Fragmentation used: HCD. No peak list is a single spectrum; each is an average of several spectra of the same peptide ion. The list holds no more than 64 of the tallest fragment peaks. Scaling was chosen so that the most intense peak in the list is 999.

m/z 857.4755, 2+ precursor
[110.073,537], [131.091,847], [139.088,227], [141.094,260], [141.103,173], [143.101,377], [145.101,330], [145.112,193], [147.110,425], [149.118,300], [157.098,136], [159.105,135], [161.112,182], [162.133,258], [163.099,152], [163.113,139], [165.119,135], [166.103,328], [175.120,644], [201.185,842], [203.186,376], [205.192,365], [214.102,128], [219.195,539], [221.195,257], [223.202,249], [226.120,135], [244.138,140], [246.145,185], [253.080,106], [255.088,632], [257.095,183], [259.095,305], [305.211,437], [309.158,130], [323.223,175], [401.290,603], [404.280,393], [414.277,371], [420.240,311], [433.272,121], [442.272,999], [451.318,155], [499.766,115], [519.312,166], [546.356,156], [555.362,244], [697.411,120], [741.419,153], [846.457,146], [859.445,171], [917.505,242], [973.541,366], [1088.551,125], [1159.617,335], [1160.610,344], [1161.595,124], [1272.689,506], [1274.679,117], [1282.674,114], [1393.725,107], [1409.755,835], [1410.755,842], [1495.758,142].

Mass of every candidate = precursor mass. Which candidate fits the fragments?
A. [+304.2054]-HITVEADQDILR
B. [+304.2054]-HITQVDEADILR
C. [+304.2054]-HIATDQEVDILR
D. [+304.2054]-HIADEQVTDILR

It's D: [+304.2054]-HIADEQVTDILR. Matching the b and y ions to the spectrum gives 6 for A, 7 for B, 7 for C and 10 for D.

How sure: high, 99%
Ion assignments:
* 110.07 = imm(H)
* 175.12 = y1
* 305.21 = whole tag
* 401.29 = y3
* 414.28 = a1
* 442.27 = b1
* 499.77 = b6++
* 555.36 = b2
* 741.42 = b4
* 973.54 = y8
* 1088.55 = y9
* 1159.62 = y10
* 1160.61 = y10 iso1
* 1161.60 = y10 iso2
* 1272.69 = y11
* 1409.76 = b10-NH3
* 1410.76 = b10-NH3 iso1